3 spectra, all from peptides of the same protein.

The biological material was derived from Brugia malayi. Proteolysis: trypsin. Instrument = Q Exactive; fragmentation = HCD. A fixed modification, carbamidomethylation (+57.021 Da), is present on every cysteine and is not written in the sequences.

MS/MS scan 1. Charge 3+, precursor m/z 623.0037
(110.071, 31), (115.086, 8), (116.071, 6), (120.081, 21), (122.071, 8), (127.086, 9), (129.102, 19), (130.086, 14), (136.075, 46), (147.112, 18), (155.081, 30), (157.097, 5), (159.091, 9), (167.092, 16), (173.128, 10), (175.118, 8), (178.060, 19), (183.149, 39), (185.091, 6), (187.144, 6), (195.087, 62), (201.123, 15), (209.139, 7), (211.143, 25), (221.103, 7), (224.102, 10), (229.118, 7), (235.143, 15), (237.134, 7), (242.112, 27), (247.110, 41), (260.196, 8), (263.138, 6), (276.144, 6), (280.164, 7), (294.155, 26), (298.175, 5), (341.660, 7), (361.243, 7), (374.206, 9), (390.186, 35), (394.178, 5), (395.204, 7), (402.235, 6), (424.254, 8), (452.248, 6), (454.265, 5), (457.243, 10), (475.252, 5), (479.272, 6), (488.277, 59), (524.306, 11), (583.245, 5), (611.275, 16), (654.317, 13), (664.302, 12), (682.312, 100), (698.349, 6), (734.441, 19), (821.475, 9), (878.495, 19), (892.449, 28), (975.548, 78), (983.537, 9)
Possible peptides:
1) GHVTTDAPIPGSPLYTIK, near certain, 99%
Peak assignments:
147.112: y1
260.196: y2
361.243: y3
524.306: y4
734.441: y6
821.475: y7
878.495: y8
975.548: y9
488.277: y9++
195.087: b2
294.155: b3
395.204: b4
611.275: b6
682.312: b7
341.660: b7++
390.186: b8++
892.449: b9
129.102: y1-H2O
130.086: y1-NH3
402.235: y7-H2O++
479.272: y9-H2O++
276.144: b3-H2O
664.302: b7-H2O
167.092: a2
654.317: a7
127.086: internal PG-CO
155.081: internal PG
157.097: internal SP-CO
173.128: internal VT-CO
183.149: internal PI-CO
185.091: internal SP
201.123: internal VT
209.139: internal HV-CO
211.143: internal PI
224.102: internal PGS-H2O
237.134: internal HV
242.112: internal PGS
280.164: internal SPL-H2O
298.175: internal SPL
374.206: internal PLY
452.248: internal PIPGS
475.252: internal PLYT
110.071: immonium H
136.075: immonium Y

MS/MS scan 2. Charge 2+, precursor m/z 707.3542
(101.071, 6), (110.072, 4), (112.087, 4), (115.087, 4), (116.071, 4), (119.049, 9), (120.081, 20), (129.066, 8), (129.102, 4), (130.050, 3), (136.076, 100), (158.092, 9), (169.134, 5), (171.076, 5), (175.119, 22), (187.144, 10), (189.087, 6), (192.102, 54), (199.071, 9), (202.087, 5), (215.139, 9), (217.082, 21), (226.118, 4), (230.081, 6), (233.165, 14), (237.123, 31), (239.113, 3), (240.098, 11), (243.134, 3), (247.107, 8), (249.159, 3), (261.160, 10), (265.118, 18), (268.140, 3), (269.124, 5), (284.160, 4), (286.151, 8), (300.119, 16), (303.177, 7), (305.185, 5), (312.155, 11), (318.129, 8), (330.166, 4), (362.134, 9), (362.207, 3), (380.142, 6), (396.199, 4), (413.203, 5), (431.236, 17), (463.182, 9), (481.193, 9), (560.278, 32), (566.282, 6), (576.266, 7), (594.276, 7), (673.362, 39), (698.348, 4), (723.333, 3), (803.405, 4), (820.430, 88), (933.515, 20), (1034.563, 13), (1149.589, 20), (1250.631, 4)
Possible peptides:
1) YTDTLFIEQQR, near certain, 99%
Peak assignments:
175.119: y1
303.177: y2
431.236: y3
560.278: y4
673.362: y5
820.430: y6
933.515: y7
1034.563: y8
1149.589: y9
1250.631: y10
265.118: b2
380.142: b3
481.193: b4
594.276: b5
158.092: y1-NH3
286.151: y2-NH3
803.405: y6-NH3
247.107: b2-H2O
362.134: b3-H2O
463.182: b4-H2O
576.266: b5-H2O
723.333: b6-H2O
237.123: a2
566.282: a5
698.348: precursor-H2O++
187.144: internal TL-CO
189.087: internal TD-CO
199.071: internal TD-H2O
215.139: internal TL
217.082: internal TD
233.165: internal LF-CO
243.134: internal IE
261.160: internal LF
300.119: internal TDT-H2O
312.155: internal DTL-H2O
318.129: internal TDT
330.166: internal DTL
362.207: internal TLF
101.071: immonium Q
112.087: immonium R-NH3
120.081: immonium F
136.076: immonium Y

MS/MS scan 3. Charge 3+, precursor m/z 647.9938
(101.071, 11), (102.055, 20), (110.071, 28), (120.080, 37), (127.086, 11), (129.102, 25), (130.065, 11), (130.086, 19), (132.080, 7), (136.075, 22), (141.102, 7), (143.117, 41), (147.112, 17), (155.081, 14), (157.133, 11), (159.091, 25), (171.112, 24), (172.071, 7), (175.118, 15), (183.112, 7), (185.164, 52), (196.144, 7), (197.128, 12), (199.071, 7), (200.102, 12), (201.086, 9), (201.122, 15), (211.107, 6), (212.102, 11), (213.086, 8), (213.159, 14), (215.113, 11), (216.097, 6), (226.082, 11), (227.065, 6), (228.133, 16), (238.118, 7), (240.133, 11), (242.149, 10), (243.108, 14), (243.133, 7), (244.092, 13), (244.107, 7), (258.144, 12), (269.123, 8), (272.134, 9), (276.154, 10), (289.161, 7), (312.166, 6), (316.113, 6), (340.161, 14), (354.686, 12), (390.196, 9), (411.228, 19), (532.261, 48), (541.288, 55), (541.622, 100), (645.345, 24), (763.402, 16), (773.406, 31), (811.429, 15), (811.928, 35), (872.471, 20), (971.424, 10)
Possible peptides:
1) GLAEDIENEVVQIGWNR, near certain, 99%
Peak assignments:
175.118: y1
289.161: y2
532.261: y4
645.345: y5
773.406: y6
872.471: y7
171.112: b2
242.149: b3
971.424: b9
272.134: y2-NH3
143.117: a2
316.113: internal AED
101.071: immonium Q
102.055: immonium E
159.091: immonium W

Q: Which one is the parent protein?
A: BMA-EFTU-2 (bma-eftu-2, A0A1U7F448).

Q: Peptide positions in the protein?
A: YTDTLFIEQQR (171-181), GLAEDIENEVVQIGWNR (700-716), GHVTTDAPIPGSPLYTIK (860-877).

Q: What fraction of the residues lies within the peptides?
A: The protein has 978 residues and they cover 46 of them (5%).